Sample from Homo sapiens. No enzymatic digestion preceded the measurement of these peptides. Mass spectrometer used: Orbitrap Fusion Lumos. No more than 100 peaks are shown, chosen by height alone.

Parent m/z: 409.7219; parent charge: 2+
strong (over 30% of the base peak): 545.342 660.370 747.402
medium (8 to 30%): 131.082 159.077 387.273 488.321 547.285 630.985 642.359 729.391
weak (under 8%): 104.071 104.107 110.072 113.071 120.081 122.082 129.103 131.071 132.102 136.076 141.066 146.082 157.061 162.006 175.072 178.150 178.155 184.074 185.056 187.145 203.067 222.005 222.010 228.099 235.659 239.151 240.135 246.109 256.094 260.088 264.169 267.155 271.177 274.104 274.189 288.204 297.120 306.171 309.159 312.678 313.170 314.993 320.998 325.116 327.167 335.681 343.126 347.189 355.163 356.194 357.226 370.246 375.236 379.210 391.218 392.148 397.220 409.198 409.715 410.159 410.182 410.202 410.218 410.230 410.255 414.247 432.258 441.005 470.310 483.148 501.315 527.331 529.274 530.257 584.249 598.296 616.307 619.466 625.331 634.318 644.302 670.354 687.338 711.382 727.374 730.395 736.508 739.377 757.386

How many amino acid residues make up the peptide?
Residue count: 8.

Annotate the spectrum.
132.102 y1, 288.204 y2, 387.273 y3, 488.321 y4, 545.342 y5, 660.370 y6, 747.402 y7, 159.077 b2, 274.104 b3, 687.338 b7, 271.177 y2-17, 370.246 y3-17, 470.310 y4-18, 235.659 y4-18^2, 527.331 y5-18, 264.169 y5-18^2, 642.359 y6-18, 729.391 y7-18, 141.066 b2-18, 256.094 b3-18, 131.082 a2, 246.109 a3, 175.072 int SD-28, 185.056 int SD-18, 203.067 int SD, 260.088 int SDG, 357.226 int TVR, 414.247 int GTVR, 730.395 y7-18 iso1

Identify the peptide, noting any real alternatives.
- ASDGTVRL (95%)